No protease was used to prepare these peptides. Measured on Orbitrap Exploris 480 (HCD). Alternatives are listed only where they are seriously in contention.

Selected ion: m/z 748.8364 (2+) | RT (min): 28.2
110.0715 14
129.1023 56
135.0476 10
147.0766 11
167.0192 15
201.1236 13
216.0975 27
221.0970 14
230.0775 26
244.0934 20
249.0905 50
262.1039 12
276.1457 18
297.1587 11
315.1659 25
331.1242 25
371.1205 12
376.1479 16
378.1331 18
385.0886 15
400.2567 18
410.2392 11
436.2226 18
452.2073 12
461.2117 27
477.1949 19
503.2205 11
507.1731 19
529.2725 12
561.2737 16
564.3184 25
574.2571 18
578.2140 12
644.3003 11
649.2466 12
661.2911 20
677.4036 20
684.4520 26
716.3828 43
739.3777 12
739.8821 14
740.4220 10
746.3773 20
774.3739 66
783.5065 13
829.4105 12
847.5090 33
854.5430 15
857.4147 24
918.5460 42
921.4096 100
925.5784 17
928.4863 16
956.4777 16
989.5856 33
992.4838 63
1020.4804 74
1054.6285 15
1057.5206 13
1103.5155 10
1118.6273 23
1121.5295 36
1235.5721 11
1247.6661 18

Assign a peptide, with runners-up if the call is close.
SSGRDASLM[Oxidation]VTNDGA, 99%

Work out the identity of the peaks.
y2 = 147.0766; y3-18 = 244.0934; y3 = 262.1039; VTN-18 internal = 297.1587; VTN internal = 315.1659; TND internal = 331.1242; y4 = 376.1479; b9-18^2+ = 452.2073; b9^2+ = 461.2117; y5 = 477.1949; b5 = 503.2205; b11^2+ = 561.2737; b6 = 574.2571; b7 = 661.2911; a8 = 746.3773; b8 = 774.3739; b9-64 = 857.4147; b9 = 921.4096; b10-64 = 956.4777; a10 = 992.4838; b10 = 1020.4804; b11-18 = 1103.5155; b11 = 1121.5295; b12 = 1235.5721

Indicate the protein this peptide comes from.
T-complex protein 1 subunit beta (CCT2, P78371, Homo sapiens), residues 54 to 68.

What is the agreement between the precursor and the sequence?
Calculated m/z: 748.8359; error: +0.6 ppm.

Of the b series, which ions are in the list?
b5, b6, b7, b8, b9, b10, b11 and b12.